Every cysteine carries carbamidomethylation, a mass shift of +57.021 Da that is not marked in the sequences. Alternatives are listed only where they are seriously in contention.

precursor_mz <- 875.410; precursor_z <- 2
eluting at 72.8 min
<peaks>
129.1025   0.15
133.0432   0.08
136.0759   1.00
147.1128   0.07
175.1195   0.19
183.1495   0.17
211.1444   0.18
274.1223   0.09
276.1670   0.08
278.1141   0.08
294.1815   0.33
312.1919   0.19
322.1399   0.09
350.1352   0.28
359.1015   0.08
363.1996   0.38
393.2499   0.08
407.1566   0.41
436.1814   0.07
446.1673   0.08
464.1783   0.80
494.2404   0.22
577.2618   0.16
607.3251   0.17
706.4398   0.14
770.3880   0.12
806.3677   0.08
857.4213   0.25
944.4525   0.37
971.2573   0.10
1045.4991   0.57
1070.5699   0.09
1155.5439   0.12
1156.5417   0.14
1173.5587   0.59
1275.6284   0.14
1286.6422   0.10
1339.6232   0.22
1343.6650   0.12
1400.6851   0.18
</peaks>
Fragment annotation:
| m/z | ion |
|---|---|
| 175.12 | y_1 +R |
| 276.17 | y_2 +T |
| 363.20 | y_3 +S |
| 494.24 | y_4 +M |
| 607.33 | y_5 +L |
| 770.39 | y_6 +Y |
| 857.42 | y_7 +S |
| 944.45 | y_8 +S |
| 1045.50 | y_9 +T |
| 1173.56 | y_10 +Q |
| 1286.64 | y_11 +L |
| 1343.67 | y_12 +G |
| 1400.69 | y_13 +G |
| 350.14 | b_3 +(fo)-SAY |
| 407.16 | b_4 +G |
| 464.18 | b_5 +G |
| 577.26 | b_6 +L |
| 806.37 | b_8 +QT |
| 1155.54 | y_10-H2O |
| 1156.54 | y_10-NH3 |
| 446.17 | b_5-H2O |
| 322.14 | a_3 |
| 436.18 | a_5 |
| 278.11 | internal YGG |
| 136.08 | Imm-Y |
Possible sequences:
#1 (fo)-SAYGGLQTSSYLMSTR [highly likely]
Modifications: formylation on the N-terminus | Formula: C74H116N20O27S | Intensity explained: 76% | Bonds covered: 13 of 15 | From protein: Neurofilament light polypeptide (NEFL, P07196) | Taxon: Homo sapiens | Neutral mass: 1748.805 Da | Residues whose order the peaks leave open: S1-Y3

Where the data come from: The study covers Homo sapiens and Mus musculus. Recorded for this sample: strain: hiPSC-derived induced neurons; material: induced neurons; time: 3 weeks; extract: postsynaptic density fraction. Proteins were cut into peptides with trypsin. Peptides were fragmented with HCD and the spectra were recorded on Q Exactive.